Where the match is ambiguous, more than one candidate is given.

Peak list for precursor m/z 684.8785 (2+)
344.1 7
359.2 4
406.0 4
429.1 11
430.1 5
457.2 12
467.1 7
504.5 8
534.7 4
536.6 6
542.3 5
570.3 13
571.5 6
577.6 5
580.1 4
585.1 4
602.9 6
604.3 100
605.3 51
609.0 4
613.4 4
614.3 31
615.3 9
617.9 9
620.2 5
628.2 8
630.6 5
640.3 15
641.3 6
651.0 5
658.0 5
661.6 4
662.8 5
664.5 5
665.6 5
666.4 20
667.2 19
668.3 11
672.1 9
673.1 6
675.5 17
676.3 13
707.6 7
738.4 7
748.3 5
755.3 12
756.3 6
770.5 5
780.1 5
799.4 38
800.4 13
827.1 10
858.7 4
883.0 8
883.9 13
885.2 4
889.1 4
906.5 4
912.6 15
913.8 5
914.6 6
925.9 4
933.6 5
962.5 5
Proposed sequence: LDDLINAPASLAR (prob. 0.99)
Formula: C59H101N17O20 | Monoisotopic mass: 1367.7409 Da | Matched intensity: 29% | Cleavages seen: 5 of 12 | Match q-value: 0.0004 | Organism: Ceratopteris richardii | Neutral mass: 1367.742 Da
Marked peaks: 799.4: y(8) | 614.3: y(6) | 912.6: y(9) | 800.4: y(8) isotope | 570.3: b(5) | 755.3: b(7) | 457.2: b(4) | 615.3: y(6) isotope | 504.5: y(10)-H2O(2+) | 344.1: b(3) | 738.4: b(7)-NH3 | 571.5: b(5) isotope | 756.3: b(7) isotope | 913.8: y(9) isotope | 542.3: a(5) | 906.5: b(9)-NH3 | 359.2: y(3)

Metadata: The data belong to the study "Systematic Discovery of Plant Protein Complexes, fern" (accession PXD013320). Species sampled: Ceratopteris richardii. Experimental condition: run type: fraction series; material: frond extract; extract: native extract, size exclusion chromatography. The proteins were cleaved with trypsin. The data come from Orbitrap Fusion. Fragment tolerance: 0.5 m/z.